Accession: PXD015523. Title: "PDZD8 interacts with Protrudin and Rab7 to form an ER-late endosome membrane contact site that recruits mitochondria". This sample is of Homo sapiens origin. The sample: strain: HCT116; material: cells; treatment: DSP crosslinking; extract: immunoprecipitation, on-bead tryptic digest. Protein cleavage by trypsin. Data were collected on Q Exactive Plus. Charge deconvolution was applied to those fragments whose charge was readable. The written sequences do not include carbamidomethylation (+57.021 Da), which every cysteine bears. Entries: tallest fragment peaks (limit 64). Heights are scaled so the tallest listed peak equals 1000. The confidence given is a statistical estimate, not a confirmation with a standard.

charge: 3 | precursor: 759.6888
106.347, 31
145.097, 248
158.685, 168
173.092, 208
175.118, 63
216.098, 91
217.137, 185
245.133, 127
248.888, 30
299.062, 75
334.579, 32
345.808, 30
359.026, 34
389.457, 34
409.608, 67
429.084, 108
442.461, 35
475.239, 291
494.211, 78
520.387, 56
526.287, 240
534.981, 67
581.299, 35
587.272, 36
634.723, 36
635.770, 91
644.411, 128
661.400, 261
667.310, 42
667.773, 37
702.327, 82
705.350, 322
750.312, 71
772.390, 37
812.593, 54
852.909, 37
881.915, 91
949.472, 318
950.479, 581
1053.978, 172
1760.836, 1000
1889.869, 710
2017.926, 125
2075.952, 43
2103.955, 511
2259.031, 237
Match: TASQEGCQELTQEQRDQLR - highly likely, 90%
PTMs: only the fixed ones
Formula: C89H149N31O37S
Error: -0.2 ppm
Cleavages seen: 6 of 18
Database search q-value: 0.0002
Species: Homo sapiens
Measured neutral mass: 2276.045 Da
Residues the ladder does not order: T1-A2, G6-C7, Q8-L18
Peak identities:
106.347, 31 "unknown"
145.097, 248 "a(2)+"
158.685, 168 "unknown"
173.092, 208 "b(2)+"
175.118, 63 "y(1)+"
216.098, 91 "unknown"
217.137, 185 "unknown"
245.133, 127 "unknown"
248.888, 30 "unknown"
299.062, 75 "unknown"
334.579, 32 "unknown"
345.808, 30 "unknown"
359.026, 34 "unknown"
389.457, 34 "unknown"
409.608, 67 "unknown"
429.084, 108 "unknown"
442.461, 35 "unknown"
475.239, 291 "unknown"
494.211, 78 "unknown"
520.387, 56 "unknown"
526.287, 240 "unknown"
534.981, 67 "unknown"
581.299, 35 "unknown"
587.272, 36 "unknown"
634.723, 36 "unknown"
635.770, 91 "unknown"
644.411, 128 "unknown"
661.400, 261 "unknown"
667.310, 42 "unknown"
667.773, 37 "unknown"
702.327, 82 "y(17)+++"
705.350, 322 "unknown"
750.312, 71 "unknown"
772.390, 37 "y(12)++"
812.593, 54 "unknown"
852.909, 37 "unknown"
881.915, 91 "unknown"
949.472, 318 "unknown"
950.479, 581 "unknown"
1053.978, 172 "unknown"
1760.836, 1000 "y(14)+"
1889.869, 710 "y(15)+"
2017.926, 125 "y(16)+"
2075.952, 43 "unknown"
2103.955, 511 "unknown"
2259.031, 237 "unknown"